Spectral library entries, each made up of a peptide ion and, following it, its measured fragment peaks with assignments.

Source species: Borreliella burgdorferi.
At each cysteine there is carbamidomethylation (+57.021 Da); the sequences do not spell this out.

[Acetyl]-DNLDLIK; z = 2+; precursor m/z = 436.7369
-----
83.060[7.0]
84.044[9.1]
84.081[26.0] imm. K-NH3
86.096[100.0] imm. L/I
87.055[14.5] imm. N
102.055[9.7]
110.071[5.5]
113.071[10.2]
115.050[8.4]
115.087[15.3]
120.081[11.5]
129.102[56.8] y1-H2O
130.086[17.6] y1-NH3
131.082[31.6]
143.082[6.6]
147.113[38.8] y1
158.056[19.2]
159.076[25.8]
175.119[40.5]
177.102[6.3]
183.113[24.7]
186.124[6.3]
199.181[6.0]
201.123[14.2]
202.082[5.6]
212.103[9.0]
214.119[5.1]
227.176[5.5]
229.118[8.1]
230.077[7.4]
244.129[6.3]
257.125[10.3]
260.197[27.2] y2
273.120[7.6]
275.208[12.3]
317.110[10.3]
342.203[6.9] LDL internal
343.162[29.3] NLD internal
373.282[21.4] y3
385.172[5.6] b3
388.147[6.8]
412.183[6.1]
420.189[7.8]
428.252[8.6]
430.194[12.9]
456.246[12.8] NLDL internal
486.366[14.3]
502.336[6.5]
503.320[10.2]
525.268[5.8]
543.279[10.5]
546.301[7.5]
601.393[19.6] y5
615.420[5.3]
616.405[13.8]
633.333[22.5]
657.321[5.9]
698.411[6.3] y6-NH3
715.436[36.7] y6
729.464[8.7]
784.458[5.1]
785.443[6.0]
802.468[35.0]
860.460[10.3]
-----
Match confidence: fairly confident

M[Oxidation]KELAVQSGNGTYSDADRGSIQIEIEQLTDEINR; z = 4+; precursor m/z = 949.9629
-----
136.076[15.8] imm. Y
175.119[13.7] y1
197.128[8.3] LT-H2O internal
215.139[18.7] LT internal
240.098[8.0]
243.134[25.0] EL internal
276.137[9.5] b2
289.162[12.6] y2
314.171[9.2] ELA internal
371.193[9.9] QIE internal
387.167[12.6] b3-H2O
402.246[12.1] y3
405.180[8.5] b3
434.262[8.2]
531.289[32.4] y4
589.302[12.1] b5
614.295[7.9]
632.305[8.5]
646.317[33.0] y5
688.371[18.9] b6
747.364[100.0] y6
770.362[8.0]
789.914[8.4]
816.429[10.6] b7
860.448[58.4] y7
871.447[8.9]
911.485[8.7]
930.429[8.4]
970.495[9.3] y8-H2O
971.483[18.3] y8-NH3
988.506[42.7] y8
1004.591[8.5]
1026.509[14.7]
1042.474[7.7] b20++
1086.519[8.6]
1099.015[12.0] b21++
1099.523[26.5] b21++ 13C
1117.549[53.3] y9
1123.534[8.2]
1131.543[8.6] b11
1133.633[8.0]
1154.538[11.0] b22-NH3++
1155.551[30.7]
1163.044[25.8] b22++
1163.544[54.8] b22++ 13C
1173.559[8.0]
1201.597[7.7] y21++
1202.096[13.4] y21++ 13C
1220.086[15.1]
1230.632[26.1] y10
1232.623[9.0]
1248.658[12.9]
1249.661[16.8]
1252.601[12.1]
1268.637[49.0]
1275.603[11.4] b24-NH3++
1283.625[12.6]
1284.115[30.3] b24++
1341.149[10.0]
1359.677[15.4] y11
1377.700[16.1]
1378.702[24.3]
1405.671[10.2]
1495.759[9.7]
-----
Match confidence: confident

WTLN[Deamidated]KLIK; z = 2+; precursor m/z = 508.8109
-----
84.081[19.0] imm. K-NH3
86.097[60.8] imm. L/I
98.097[7.3]
102.055[3.2]
110.072[7.0]
120.081[49.0]
129.103[34.1] y1-H2O
130.087[11.7] y1-NH3
134.060[10.3]
136.076[14.4]
143.118[31.3]
147.113[24.5] y1
152.071[5.3]
163.087[28.5]
183.150[19.2]
191.082[6.0]
201.124[17.5]
211.145[9.2]
217.134[6.4]
226.119[3.1]
229.119[4.7]
242.187[3.8] y2-H2O
243.113[3.0]
243.134[3.2]
244.130[2.7]
245.129[6.3]
247.109[3.2]
247.145[6.5]
256.202[6.1]
260.198[23.3] y2
265.119[5.5]
265.155[6.3]
283.145[3.9]
288.136[2.7] b2
299.176[3.4]
339.240[4.8]
357.215[2.9] LN[Deamidated]K internal
365.249[3.3] y6++
389.241[5.9]
404.769[4.8]
413.775[100.0]
422.193[3.3]
438.308[3.4]
470.299[4.3] LN[Deamidated]KL internal
473.277[3.2]
478.305[2.9]
487.309[54.8]
498.293[2.9]
500.299[12.1] precursor-NH3++
546.258[3.8]
567.352[13.0]
572.346[3.2]
598.392[3.3]
616.404[34.9] y5
644.340[4.6] b5
645.334[3.4] b5 13C
680.436[11.7]
692.363[10.1]
714.420[8.1]
729.489[32.1] y6
791.431[4.3]
826.541[37.5]
889.514[7.0]
938.499[3.1]
-----
Match confidence: confident